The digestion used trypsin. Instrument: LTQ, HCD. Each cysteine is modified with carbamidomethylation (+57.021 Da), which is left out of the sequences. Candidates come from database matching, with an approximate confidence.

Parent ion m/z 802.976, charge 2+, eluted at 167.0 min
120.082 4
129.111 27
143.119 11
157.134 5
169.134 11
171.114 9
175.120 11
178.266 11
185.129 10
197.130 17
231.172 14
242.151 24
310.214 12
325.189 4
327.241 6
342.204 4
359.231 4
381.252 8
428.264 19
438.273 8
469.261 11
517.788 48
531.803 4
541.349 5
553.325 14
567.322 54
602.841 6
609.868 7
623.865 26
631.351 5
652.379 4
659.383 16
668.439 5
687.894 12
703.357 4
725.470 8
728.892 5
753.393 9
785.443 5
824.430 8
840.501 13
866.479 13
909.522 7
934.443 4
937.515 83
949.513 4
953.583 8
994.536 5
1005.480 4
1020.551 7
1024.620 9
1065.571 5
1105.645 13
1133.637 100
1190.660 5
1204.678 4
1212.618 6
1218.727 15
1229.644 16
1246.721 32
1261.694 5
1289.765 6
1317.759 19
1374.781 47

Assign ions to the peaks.
143.119 internal-GL-CO, 157.134 a2, 169.134 internal-PV-CO, 171.114 internal-GL, 185.129 b2, 197.130 internal-PV, 231.172 y2, 242.151 internal-IAG, 310.214 internal-PVI, 359.231 y4, 381.252 internal-LAPV, 438.273 internal-PVIAG, 469.261 b9^2, 517.788 b10^2, 567.322 b11^2, 623.865 b12^2, 659.383 b13^2, 668.439 y7, 687.894 b14^2, 753.393 b7, 866.479 b8, 909.522 a9, 937.515 b9, 1105.645 a11, 1133.637 b11, 1218.727 a12, 1246.721 b12, 1289.765 a13, 1317.759 b13, 1374.781 b14

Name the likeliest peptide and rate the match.
IAADRPELAPVIAGLV
Est. probability: 99%
Other possibilities: none found

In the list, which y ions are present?
y2, y4 and y7.

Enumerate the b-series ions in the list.
b2, b7, b8, b9, b10, b11, b12, b13 and b14.

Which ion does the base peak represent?
Peak m/z 1133.637 -> b11: the first 11 residues (IAADRPELAPV), charge 1+.

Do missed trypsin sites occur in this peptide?
There are none.